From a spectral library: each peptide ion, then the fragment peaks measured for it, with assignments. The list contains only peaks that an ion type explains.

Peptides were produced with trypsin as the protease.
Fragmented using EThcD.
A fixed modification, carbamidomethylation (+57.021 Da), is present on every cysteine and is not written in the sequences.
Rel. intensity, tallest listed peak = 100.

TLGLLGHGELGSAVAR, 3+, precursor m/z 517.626
175.12 9 y1
187.14 13 a2
215.14 32 b2
230.14 12 z2
289.19 10 c3
385.24 10 b4
400.24 27 z4
402.27 10 c4
416.26 6 y4
487.27 56 z5
496.28 13 b10++
503.29 10 y5
511.62 25 precursor-H2O+++
515.35 8 c5
527.28 9 y11++
544.30 8 z6
560.31 10 y6
572.38 13 c6
583.82 10 y12++
640.36 9 y13++
657.38 21 z7
660.86 15 z14++
668.87 100 y14++
709.43 7 c7
717.40 15 z15++
786.42 29 z8
843.44 8 z9
895.50 27 c9
980.50 14 z10
996.52 6 y10
1008.58 8 c10
1037.52 7 z11
1053.54 6 y11
1065.60 67 c11
1150.61 26 z12
1152.64 61 c12
1166.62 6 y12
1223.67 6 c13
1263.69 23 z13
1321.71 6 z14+H
1322.74 19 c14
1393.78 77 c15
Estimated probability: 99%

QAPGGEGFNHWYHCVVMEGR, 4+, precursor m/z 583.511
533.74 11 y18++++
557.27 31 c6
579.01 37 precursor-H2O++++
579.26 83 precursor-NH3++++
579.51 100 precursor-NH3++++ 13C
668.80 12 y10++
711.31 20 y18+++
729.32 13 z11++
786.34 20 z12++
859.87 10 z13++
860.38 20 z13++ 13C
875.40 25 c9
888.38 19 z14++
888.89 35 z14++ 13C
928.91 19 c16++
981.41 15 z16++
994.43 22 c17++
1012.45 12 c10
1087.47 36 c19++
Estimated probability: 99%

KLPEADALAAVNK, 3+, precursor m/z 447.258
129.10 16 y1-H2O
251.65 22 y5++
308.19 15 y6++
356.27 14 c3
360.22 14 y3
363.20 27 b7++
410.73 11 b8-H2O++
415.24 36 z4
419.74 52 b8++
431.26 48 y4
441.58 9 precursor-NH3+++
455.26 34 b9++
485.31 17 c4
486.28 34 z5
490.77 22 b10++
502.30 100 y5
556.35 19 c5
605.84 36 c12++
615.38 22 y6
686.42 7 y7
725.38 59 b7
785.43 11 z8
801.45 10 y8
838.47 23 b8
855.49 43 c8
856.46 10 z9
926.53 48 c9
985.51 14 z10
997.57 7 c10
1096.64 22 c11
1195.64 17 z12
1210.68 28 c12
Estimated probability: 99%